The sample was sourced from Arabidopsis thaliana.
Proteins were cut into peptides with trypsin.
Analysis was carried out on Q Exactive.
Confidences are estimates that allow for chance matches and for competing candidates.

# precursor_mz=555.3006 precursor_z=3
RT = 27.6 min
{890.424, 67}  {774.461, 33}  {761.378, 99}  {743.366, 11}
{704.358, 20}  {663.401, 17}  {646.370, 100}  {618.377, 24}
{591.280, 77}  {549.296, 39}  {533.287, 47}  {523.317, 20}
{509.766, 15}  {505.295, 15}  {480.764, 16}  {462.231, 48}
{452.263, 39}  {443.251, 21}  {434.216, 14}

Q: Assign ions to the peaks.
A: {"434.22": "b3", "443.25": "b7-H2O++", "452.26": "b7++", "462.23": "y4", "480.76": "b8++", "509.77": "y9++", "533.29": "b4", "549.30": "parent-H2O+++", "591.28": "y5", "618.38": "a5", "646.37": "b5", "704.36": "y6", "743.37": "y7-H2O", "761.38": "y7", "774.46": "b6", "890.42": "y8"}

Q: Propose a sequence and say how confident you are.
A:
- YRNVIKEGLEASER - confident, 99%

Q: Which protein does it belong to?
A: TSK-associating protein 1 (TSA1, F4ICX9), residues 626 to 639 (shared; other genes: 4).